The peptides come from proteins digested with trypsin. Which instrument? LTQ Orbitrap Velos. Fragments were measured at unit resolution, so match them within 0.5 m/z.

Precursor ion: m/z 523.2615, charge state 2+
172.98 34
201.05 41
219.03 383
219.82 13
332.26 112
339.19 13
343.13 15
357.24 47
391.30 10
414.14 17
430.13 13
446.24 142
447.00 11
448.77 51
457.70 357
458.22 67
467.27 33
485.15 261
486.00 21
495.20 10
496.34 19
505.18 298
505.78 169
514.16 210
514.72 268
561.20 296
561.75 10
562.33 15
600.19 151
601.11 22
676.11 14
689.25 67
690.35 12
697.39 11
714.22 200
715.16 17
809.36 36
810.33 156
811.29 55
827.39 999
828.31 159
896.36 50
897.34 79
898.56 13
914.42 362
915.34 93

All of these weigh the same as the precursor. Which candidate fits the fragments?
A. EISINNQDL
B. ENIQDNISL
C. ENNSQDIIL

Choice B, ENIQDNISL.

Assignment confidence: almost certain
Peaks accounted for:
ion	m/z
y2-H2O	201.05
y2	219.03
y3	332.26
b3	357.24
y4	446.24
b4-H2O	467.27
b4	485.15
b4 M+1	486.00
parent-H2O++	514.16
y5	561.20
b5	600.19
b5 M+1	601.11
y6	689.25
y6 M+1	690.35
b6	714.22
b6 M+1	715.16
b7-H2O	809.36
b7-NH3	810.33
b7-NH3 M+1	811.29
b7	827.39
b7 M+1	828.31
b8-H2O	896.36
b8-NH3	897.34
b8	914.42
b8 M+1	915.34